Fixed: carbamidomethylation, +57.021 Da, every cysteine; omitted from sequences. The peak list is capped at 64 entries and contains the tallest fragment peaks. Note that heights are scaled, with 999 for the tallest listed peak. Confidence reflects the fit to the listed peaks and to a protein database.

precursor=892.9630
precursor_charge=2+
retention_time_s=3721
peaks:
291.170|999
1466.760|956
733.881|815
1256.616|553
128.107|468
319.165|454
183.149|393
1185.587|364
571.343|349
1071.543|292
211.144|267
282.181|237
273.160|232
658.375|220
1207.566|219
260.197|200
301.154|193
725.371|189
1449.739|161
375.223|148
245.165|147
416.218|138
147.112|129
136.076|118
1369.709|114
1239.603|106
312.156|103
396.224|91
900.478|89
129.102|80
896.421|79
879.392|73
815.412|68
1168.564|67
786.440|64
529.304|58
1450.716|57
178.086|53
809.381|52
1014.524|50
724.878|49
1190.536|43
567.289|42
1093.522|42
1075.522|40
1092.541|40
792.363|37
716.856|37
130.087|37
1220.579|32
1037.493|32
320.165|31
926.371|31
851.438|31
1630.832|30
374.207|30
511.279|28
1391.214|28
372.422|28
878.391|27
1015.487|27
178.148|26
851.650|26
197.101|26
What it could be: {"[Acetyl]-LYPIANGNNQSPVDIK": "near certain"}
Modifications: acetylation on the N-terminus
Formula: C79H125N21O26
Calculated mass: 1783.9105 Da
Mass error: +0.6 ppm
Intensity explained: 85%
Bond coverage: 14 of 15
From protein: Carbonic anhydrase 1 (CA1, P00915)
Residues the ladder does not order: P12-V13
Labelled peaks:
- 128.107: a1
- 129.102: y1-H2O
- 130.087: y1-NH3
- 136.076: imm Y
- 147.112: y1
- 183.149: int PI-CO
- 211.144: int PI
- 260.197: y2
- 282.181: int PIA
- 291.170: a2
- 301.154: b2-H2O
- 312.156: int PVD
- 319.165: b2
- 374.207: int YPI
- 375.223: y3
- 396.224: int PIAN
- 416.218: b3
- 529.304: b4
- 567.289: int PIANGN
- 571.343: y5
- 658.375: y6
- 724.878: y14-H2O 2+
- 725.371: y14-NH3 2+
- 733.881: y14 2+
- 786.440: y7
- 815.412: y15 2+
- 900.478: y8
- 1014.524: y9
- 1071.543: y10
- 1168.564: y11-NH3
- 1185.587: y11
- 1239.603: y12-NH3
- 1256.616: y12
- 1369.709: y13
- 1449.739: y14-NH3
- 1466.760: y14

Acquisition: Sample: Homo sapiens. Protease: trypsin. Precursor fragmentation: HCD.